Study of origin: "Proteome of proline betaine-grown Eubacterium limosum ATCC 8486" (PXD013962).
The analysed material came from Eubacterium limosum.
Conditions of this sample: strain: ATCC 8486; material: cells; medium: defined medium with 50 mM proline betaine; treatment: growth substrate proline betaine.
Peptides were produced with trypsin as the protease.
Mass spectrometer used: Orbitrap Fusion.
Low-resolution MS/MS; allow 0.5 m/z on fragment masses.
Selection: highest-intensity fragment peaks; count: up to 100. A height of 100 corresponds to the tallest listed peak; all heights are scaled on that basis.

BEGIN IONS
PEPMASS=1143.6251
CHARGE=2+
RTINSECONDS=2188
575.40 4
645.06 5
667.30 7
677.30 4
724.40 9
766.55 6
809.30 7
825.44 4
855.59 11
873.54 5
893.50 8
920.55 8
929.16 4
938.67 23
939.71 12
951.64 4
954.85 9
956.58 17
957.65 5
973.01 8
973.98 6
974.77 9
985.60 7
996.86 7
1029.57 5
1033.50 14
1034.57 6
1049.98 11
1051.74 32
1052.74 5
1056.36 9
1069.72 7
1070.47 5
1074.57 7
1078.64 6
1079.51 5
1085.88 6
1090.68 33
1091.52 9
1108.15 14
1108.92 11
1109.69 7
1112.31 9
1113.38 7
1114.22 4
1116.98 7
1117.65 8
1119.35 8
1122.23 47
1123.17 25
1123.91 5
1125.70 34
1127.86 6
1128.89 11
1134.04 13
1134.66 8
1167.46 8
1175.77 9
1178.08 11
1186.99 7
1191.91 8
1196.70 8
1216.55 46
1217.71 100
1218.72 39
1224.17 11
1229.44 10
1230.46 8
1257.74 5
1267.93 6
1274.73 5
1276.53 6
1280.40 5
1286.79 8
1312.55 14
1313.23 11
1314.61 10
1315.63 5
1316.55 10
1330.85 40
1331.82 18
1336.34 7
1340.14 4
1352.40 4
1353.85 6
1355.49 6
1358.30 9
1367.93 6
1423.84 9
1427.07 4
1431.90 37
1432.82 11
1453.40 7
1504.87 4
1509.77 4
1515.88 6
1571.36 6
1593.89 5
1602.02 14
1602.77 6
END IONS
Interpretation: EVLETLGLTLPQDLSTATAVSK
Confidence: fairly high, 90%
PTMs: none
Bond coverage: 4 of 21
Neutral mass: 2285.236 Da
Explained peaks: b7-H2O at 724.40, b8 at 855.59, b9-H2O at 938.67, b9-H2O isotope at 939.71, b9 at 956.58, b9 isotope at 957.65, b10-H2O at 1051.74, b10 at 1069.72, y12 at 1217.71, y12 isotope at 1218.72, y13 at 1330.85, y13 isotope at 1331.82, y14 at 1431.90, y14 isotope at 1432.82, b14-H2O at 1504.87, y16 at 1602.02